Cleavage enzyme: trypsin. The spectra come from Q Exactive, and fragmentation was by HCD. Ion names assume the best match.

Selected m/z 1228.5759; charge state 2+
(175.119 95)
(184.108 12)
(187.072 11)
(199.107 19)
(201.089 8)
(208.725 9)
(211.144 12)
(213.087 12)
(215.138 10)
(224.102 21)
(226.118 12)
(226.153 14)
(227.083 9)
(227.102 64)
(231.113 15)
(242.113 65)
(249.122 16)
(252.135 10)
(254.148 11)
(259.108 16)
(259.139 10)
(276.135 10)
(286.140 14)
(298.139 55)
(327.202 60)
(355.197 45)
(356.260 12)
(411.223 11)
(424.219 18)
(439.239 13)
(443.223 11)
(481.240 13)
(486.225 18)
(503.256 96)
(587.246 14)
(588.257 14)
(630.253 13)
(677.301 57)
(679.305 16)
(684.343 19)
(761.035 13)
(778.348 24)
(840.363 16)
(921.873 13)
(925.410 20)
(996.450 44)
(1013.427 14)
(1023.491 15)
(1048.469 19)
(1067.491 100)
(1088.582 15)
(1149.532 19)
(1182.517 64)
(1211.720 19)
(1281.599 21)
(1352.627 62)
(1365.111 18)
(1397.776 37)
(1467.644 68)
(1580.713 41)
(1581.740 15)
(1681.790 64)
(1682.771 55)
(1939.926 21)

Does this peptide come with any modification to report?
Yes. The peptide carries the following: propionamide on C19.

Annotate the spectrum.
* 175.119 = y1
* 187.072 = internal DA
* 215.138 = internal IT
* 224.102 = internal GSP-H2O
* 242.113 = internal GSP
* 249.122 = a2
* 259.108 = b2-H2O
* 286.140 = internal DAV
* 355.197 = internal PSGI
* 486.225 = y5-NH3
* 503.256 = y5
* 587.246 = b6-H2O
* 677.301 = y6
* 778.348 = y7
* 925.410 = y8
* 996.450 = y9
* 1067.491 = y10
* 1182.517 = y11
* 1281.599 = y12
* 1352.627 = y13
* 1467.644 = y14
* 1580.713 = y15
* 1681.790 = y16

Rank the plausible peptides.
EFGSPSGITLDAVDAAFTC[Propionamide]PGSSR
Conf.: 0.90

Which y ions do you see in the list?
y1, y5, y6, y7, y8, y9, y10, y11, y12, y13, y14, y15 and y16.

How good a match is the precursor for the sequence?
From the calculated m/z, 1228.5736, an error of +1.9 ppm follows.